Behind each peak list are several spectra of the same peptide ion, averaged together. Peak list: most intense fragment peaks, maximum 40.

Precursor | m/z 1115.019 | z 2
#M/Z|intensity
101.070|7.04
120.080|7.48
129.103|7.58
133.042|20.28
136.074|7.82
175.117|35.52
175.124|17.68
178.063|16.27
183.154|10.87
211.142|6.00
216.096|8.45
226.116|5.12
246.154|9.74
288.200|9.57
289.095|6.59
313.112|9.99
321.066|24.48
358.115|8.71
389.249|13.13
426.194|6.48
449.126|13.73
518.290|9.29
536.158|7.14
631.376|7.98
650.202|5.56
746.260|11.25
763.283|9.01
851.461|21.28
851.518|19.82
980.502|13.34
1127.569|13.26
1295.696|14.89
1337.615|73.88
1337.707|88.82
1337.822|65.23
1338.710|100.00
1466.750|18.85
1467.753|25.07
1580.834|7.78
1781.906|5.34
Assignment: C(cam)C(cam)QSNLEPLFEGYIETLR (prob. 99%)
Molecular formula: C96H149N25O32S2; Intensity explained: 64%
Annotation:
1338.710,y11 M+1
1337.707,y11
175.117,y1
1467.753,y12 M+1
321.066,b2
851.461,y7
133.042,a1
1466.750,y12
449.126,b3
980.502,y8
1127.569,y9
389.249,y3
746.260,b6-NH3
288.200,y2
518.290,y4
763.283,b6
216.096,internal QS
631.376,y5
136.074,imm Y
120.080,imm F
536.158,b4
101.070,imm Q
289.095,internal C(cam)Q
211.142,internal PL
650.202,b5

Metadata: Sample origin: Homo sapiens. Peptides were fragmented with HCD.